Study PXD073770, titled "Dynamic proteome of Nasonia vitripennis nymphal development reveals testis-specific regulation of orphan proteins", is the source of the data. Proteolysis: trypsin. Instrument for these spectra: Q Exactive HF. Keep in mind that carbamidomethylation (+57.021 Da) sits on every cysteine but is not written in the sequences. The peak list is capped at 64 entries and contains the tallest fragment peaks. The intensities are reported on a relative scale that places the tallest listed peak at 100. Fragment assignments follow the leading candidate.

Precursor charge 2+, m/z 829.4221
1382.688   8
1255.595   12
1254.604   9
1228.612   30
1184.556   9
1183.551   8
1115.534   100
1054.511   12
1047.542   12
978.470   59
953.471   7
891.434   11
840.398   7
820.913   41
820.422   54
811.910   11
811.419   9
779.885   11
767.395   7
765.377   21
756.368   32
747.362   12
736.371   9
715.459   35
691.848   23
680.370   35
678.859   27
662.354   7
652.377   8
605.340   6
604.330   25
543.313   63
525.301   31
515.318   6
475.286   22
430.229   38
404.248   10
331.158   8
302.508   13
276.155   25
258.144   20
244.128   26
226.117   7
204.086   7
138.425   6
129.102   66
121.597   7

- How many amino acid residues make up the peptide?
  The peptide has 15 residues.

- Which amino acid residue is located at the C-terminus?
  Residue: lysine (K).

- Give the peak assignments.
  y1-H2O+	129.102
int DK	244.128
y2-H2O+	258.144
y2+	276.155
int SDK	331.158
y3+	404.248
b4+	430.229
y4+	475.286
a5+	515.318
b5-H2O+	525.301
b5+	543.313
y5+	604.330
a6+	652.377
b6-H2O+	662.354
y12++	678.859
b6+	680.370
b13++	691.848
y13++	736.371
b14-H2O++	747.362
b14++	756.368
b7+	767.395
y14++	779.885
prec-H2O++	820.422
prec-NH3++	820.913
y8+	891.434
y9+	978.470
b10+	1054.511
y10+	1115.534
b11+	1183.551
b11+ isotope	1184.556
y11+	1228.612
b12+	1254.604
b13+	1382.688

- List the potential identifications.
  VSDKIHSTADEAKEK
Estimated confidence: 99%

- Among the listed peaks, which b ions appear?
  b4, b5, b6, b7, b10, b11, b12, b13 and b14.